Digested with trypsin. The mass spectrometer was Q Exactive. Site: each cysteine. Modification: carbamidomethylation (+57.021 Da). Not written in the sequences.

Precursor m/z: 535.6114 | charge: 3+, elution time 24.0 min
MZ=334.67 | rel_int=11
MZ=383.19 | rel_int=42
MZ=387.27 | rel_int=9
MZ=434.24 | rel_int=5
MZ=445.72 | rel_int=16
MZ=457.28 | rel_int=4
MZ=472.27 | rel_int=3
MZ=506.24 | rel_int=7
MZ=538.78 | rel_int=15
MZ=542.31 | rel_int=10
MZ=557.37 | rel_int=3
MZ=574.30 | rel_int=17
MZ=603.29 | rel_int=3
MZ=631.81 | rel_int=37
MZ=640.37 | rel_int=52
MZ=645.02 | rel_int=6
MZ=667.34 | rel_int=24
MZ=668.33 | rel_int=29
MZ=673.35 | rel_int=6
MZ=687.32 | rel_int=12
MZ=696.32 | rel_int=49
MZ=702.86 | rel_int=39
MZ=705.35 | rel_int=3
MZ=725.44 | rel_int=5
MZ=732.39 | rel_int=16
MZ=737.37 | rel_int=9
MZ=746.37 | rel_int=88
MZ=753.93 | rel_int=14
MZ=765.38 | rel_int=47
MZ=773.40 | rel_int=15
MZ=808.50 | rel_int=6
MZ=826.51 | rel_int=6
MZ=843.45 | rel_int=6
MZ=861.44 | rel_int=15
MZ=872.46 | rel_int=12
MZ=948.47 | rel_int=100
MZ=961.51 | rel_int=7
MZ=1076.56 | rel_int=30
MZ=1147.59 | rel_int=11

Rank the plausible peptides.
ISAADAKSETEDIVR
Confidence: secure

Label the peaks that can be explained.
y3	387.27
y6	732.39
y7	861.44
y8	948.47
y9	1076.56
y9 2+	538.78
y10	1147.59
y10 2+	574.30
y11 2+	631.81
y12 2+	667.34
y13 2+	702.86
y14 2+	746.37
y14-H2O 2+	737.37

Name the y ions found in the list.
y3, y6, y7, y8, y9, y10, y11, y12, y13 and y14.

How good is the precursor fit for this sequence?
Referenced to the computed m/z of 535.6091, the error is +4.4 ppm.

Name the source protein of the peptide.
Brefeldin A-inhibited guanine nucleotide-exchange protein 5 (BIG5, F4IXW2), residues 797 to 811; it is shared, with other genes numbering 4.

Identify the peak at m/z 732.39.
Peak at m/z 732.39, assigned y6: the last 6 residues (TEDIVR), charge 1+.